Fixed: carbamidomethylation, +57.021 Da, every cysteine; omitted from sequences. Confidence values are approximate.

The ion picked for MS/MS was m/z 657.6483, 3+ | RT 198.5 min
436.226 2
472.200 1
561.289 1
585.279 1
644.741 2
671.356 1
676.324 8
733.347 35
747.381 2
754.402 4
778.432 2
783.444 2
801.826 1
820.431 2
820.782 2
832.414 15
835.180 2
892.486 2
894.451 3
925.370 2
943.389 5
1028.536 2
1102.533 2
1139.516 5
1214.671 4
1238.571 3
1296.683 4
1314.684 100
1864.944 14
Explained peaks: 676.324 -> y6+; 733.347 -> y7+; 832.414 -> y8+; 1028.536 -> y10+; 472.200 -> b5+; 585.279 -> b6+; 943.389 -> b10+; 1139.516 -> b12+; 1238.571 -> b13+
Candidate sequences: {"DAVEGLGEDGPVVGGEVTDR": 0.90}
Elemental formula: C81H131N23O34
Monoisotopic mass: 1969.9229 Da
Precursor error: +0.1 ppm
Protein match: Uncharacterized protein (PHYPA_013644, A9S9J7)
Residues: 12-31
Species: Physcomitrium patens
Order taken from the database: D1-G5, G7-G10, P11-V12, G15-R20

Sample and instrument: Biological source: Physcomitrium patens. The proteins had been digested by trypsin. Instrument: LTQ Orbitrap Velos.